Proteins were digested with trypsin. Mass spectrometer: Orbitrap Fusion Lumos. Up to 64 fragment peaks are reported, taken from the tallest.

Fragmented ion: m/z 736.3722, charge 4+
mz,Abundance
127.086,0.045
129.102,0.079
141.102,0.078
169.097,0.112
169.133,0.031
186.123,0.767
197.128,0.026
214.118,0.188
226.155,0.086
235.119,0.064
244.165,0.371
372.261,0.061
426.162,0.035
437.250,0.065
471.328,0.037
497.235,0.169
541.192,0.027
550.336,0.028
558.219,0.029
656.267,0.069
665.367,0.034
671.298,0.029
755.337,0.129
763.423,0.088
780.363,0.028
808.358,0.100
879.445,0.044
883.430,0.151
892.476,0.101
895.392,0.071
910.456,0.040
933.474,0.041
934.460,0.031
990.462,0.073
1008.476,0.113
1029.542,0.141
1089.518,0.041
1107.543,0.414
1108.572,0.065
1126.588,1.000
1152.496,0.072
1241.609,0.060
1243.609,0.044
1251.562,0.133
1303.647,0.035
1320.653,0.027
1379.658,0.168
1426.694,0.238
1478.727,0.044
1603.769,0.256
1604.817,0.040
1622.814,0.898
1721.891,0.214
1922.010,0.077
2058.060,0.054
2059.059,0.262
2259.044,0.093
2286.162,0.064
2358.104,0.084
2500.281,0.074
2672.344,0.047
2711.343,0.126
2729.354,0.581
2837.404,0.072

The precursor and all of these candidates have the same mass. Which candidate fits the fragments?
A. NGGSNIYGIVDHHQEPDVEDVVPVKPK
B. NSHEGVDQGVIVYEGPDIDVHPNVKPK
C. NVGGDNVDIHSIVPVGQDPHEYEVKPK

C, i.e. NVGGDNVDIHSIVPVGQDPHEYEVKPK.

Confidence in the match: almost certain, 99%
Assigned peaks: y_2 +PK = 244.165, y_3 +K = 372.261, y_4 +V = 471.328, y_7 +EYE = 892.476, y_8 +H = 1029.542, y_9 +P = 1126.588, y_10 +D = 1241.609, y_12 +GQ = 1426.694, y_14 +PV = 1622.814, y_15 +V = 1721.891, y_17 +SI = 1922.010, y_18 +H = 2059.059, y_22 = 2500.281, y_24 +GD = 2672.344, y_25 +G = 2729.354, y_25 3+ = 910.456, b_2 +NV = 214.118, b_13 = 1320.653, y_1-H2O = 129.102, y_2-H2O = 226.155, y_9-H2O = 1108.572, y_14-H2O = 1604.817, y_25-H2O = 2711.343, b_5-NH3 = 426.162, a_2 = 186.123, VP-CO internal = 169.133, VP internal = 197.128, PH internal = 235.119, HSIV internal = 437.250, PVGQD internal = 497.235, PHEYE internal = 656.267, PHEYEV internal = 755.337